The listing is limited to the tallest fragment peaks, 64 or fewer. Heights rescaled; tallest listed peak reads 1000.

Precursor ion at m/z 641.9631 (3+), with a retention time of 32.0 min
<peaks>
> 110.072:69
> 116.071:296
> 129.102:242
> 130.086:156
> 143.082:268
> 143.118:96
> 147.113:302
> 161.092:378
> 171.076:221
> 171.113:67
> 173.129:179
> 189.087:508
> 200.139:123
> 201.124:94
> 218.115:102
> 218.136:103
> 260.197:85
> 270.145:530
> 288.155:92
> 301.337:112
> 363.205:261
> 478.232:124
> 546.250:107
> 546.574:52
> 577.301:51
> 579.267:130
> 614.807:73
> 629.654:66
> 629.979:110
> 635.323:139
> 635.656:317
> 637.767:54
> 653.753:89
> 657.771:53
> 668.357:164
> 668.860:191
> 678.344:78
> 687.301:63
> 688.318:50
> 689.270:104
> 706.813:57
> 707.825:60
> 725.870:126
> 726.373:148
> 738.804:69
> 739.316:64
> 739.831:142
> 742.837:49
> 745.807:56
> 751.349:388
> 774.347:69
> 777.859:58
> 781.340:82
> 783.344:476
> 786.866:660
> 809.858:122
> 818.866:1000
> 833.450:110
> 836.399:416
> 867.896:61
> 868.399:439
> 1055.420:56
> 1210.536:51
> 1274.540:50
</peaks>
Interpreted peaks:
147.113	y1 +K
260.197	y2 +L
363.205	y3 +C
478.232	y4 +D
577.301	y5 +V
678.344	y6 +T
614.807	y10(2+)
688.318	y11(2+) +M[+15.9949]
739.831	y12(2+) +C
783.344	y13(2+) +S
818.866	y14(2+) +A
546.250	y14(3+)
868.399	y15(2+) +V
579.267	y15(3+)
189.087	b2 +ST
288.155	b3 +V
781.340	b14(2+)
129.102	y1-H2O
130.086	y1-NH3
751.349	y13-CH4SO(2+)
774.347	y13-H2O(2+)
786.866	y14-CH4SO(2+)
809.858	y14-H2O(2+)
836.399	y15-CH4SO(2+)
171.076	b2-H2O
270.145	b3-H2O
161.092	a2
143.118	int. VA-CO
171.113	int. VA
173.129	int. TV-CO
201.124	int. TV
110.072	immonium H
Interpretation: STVASCM[+15.9949]HRQETVDCLK 99%
Modifications: oxidation on M7
Chemical formula: C76H130N24O28S3
Error: +1.4 ppm
Explained intensity: 69%
Source protein: Calcium/calmodulin-dependent protein kinase type II subunit alpha (Camk2a, P11798)
Protein positions: 275-291
Organism: Mus musculus

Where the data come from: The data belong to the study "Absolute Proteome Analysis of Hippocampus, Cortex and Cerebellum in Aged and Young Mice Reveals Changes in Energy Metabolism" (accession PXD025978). The biological material was derived from Mus musculus. The protease here was trypsin. Spectra were recorded on Q Exactive HF using HCD fragmentation.